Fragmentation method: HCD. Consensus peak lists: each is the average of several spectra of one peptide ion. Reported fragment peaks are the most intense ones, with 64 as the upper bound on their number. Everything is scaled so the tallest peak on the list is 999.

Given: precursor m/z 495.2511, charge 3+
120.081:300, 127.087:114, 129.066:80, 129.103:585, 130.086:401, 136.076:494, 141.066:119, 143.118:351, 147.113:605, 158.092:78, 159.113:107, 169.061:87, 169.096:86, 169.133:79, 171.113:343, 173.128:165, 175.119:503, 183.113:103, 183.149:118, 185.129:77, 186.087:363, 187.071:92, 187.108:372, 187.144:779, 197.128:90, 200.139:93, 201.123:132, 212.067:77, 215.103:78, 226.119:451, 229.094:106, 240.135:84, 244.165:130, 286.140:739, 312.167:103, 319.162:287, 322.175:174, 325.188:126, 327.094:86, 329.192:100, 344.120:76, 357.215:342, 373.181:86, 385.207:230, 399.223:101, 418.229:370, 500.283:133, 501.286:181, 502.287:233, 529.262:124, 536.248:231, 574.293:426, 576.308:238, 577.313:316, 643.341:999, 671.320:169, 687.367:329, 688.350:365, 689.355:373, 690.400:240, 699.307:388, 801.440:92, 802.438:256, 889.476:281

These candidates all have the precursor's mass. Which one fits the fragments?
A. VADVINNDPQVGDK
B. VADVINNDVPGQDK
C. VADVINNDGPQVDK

VADVINNDPQVGDK, candidate A. Ion matches (b and y): 8 for A, 6 for B and 6 for C.

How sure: 0.99
Ions assigned:
643.341 y6
286.140 b3
147.113 y1
129.103 y1-H2O
130.086 y1-NH3
418.229 y4
143.118 a2
171.113 b2
357.215 a4
319.162 y3
385.207 b4
322.175 y6^2
325.188 int PQV
529.262 y5-NH3
399.223 int ADVI
344.120 int NND